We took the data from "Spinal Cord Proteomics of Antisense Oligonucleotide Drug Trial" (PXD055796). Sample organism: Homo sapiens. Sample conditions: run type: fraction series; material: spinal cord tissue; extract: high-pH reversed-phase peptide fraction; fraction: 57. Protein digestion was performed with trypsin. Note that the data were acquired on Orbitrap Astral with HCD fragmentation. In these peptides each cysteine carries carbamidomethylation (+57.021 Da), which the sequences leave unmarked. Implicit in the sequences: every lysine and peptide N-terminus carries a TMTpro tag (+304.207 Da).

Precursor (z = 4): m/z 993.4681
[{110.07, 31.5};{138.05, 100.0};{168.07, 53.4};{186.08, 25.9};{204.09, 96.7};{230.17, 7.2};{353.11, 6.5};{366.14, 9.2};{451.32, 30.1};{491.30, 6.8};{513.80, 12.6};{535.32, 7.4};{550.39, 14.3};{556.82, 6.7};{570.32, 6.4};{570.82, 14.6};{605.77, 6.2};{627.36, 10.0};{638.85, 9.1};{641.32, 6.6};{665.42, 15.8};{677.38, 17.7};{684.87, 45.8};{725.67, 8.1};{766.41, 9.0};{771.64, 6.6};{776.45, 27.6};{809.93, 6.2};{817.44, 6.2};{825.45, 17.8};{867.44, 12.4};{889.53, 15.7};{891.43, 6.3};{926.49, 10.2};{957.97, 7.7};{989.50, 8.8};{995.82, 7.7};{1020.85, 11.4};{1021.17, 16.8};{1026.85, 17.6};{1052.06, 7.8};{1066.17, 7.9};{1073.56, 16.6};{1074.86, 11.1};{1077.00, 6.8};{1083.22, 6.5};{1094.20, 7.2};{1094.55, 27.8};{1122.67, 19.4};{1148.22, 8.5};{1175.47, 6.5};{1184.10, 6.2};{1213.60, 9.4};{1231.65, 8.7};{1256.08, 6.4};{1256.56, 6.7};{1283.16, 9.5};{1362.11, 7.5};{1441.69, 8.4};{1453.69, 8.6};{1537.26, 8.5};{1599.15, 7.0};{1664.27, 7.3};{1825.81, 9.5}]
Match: DGSIVIHNLDYSDN(HexNAc2Hex3)GTFTCDVK, probability 90%
Modified residues: an N-glycan of composition HexNAc2Hex3 on N14
Precursor error: -0.0 ppm
Cleavages seen: 17 of 21
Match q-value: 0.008
Protein's organism: Homo sapiens
Observed mass: 3969.843 Da
Peak assignments:
110.07 immonium H
138.05 HexNAc fragment
168.07 HexNAc-2H2O
186.08 HexNAc-H2O
204.09 HexNAc
366.14 HexHexNAc
451.32 y1+
513.80 b7++
550.39 y2+
570.82 b8++
627.36 b9++
665.42 y3+
677.38 b4+
684.87 b10++
766.41 b11++
776.45 b5+
809.93 b12++
825.45 y4+
867.44 b13++
889.53 b6+
926.49 y5+
1026.85 Y0+++
1073.56 y6+
1094.55 Y1+++
1213.60 y8-H2O+
1231.65 y8+
1256.08 b20-H2O++
1256.56 b20-NH3++
1825.81 y13+